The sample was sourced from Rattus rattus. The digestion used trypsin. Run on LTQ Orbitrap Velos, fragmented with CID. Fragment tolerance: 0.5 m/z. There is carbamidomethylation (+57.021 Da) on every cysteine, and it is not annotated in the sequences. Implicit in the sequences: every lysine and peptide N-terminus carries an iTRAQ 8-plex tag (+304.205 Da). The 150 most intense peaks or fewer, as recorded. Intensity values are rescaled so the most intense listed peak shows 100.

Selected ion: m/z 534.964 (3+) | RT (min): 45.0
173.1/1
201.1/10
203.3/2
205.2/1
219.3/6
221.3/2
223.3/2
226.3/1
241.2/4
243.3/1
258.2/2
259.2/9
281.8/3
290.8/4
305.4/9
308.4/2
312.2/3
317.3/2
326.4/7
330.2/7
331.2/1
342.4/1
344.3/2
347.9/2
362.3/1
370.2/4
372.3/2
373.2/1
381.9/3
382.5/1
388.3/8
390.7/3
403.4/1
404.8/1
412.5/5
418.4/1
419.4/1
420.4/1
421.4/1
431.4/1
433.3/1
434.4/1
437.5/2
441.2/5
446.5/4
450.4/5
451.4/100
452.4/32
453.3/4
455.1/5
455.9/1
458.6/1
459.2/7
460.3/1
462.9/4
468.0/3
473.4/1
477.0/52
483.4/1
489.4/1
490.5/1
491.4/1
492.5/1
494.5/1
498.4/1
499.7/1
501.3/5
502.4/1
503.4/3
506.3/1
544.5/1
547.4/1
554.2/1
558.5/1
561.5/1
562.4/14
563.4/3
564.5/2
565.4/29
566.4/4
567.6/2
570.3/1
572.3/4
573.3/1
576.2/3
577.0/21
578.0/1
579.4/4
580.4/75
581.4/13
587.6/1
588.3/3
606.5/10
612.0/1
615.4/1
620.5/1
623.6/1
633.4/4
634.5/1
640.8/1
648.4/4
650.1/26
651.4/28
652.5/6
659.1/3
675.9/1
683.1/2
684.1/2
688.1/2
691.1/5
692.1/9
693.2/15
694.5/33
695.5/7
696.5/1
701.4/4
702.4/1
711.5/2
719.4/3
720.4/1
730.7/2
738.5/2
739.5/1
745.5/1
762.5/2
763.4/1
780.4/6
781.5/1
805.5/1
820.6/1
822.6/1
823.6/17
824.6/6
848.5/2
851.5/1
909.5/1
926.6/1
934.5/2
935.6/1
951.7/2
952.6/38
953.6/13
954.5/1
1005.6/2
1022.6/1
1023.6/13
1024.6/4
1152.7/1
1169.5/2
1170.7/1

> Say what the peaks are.
y1	451.4
y2	580.4
b5 2+	477.0
b5	952.6
b3	694.5
b2	565.4
y3	651.4
b7 2+	577.0
b4	823.6
y2-H2O	562.4
y2 13C	581.4
b6	1023.6
b5 13C	953.6
b3 13C	695.5
y4	780.4
b4 13C	824.6
y3 13C	652.5
b4 2+	412.5
b6 13C	1024.6
y2 2+	290.8
b2 13C	566.4
y3-H2O	633.4
y4 2+	390.7
b5-H2O	934.5
y3-H2O 13C	634.5
y4 13C	781.5
b5-H2O 13C	935.6

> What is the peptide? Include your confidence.
1. FLEEEAEK, probability 0.99

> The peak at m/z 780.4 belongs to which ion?
The signal at m/z 780.4 corresponds to y4, namely the last 4 residues (EAEK), charge 1+.

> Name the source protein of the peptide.
Plectin (Plec, P30427, Rattus norvegicus), residues 2405 to 2412.

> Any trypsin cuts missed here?
Missed cleavages: none.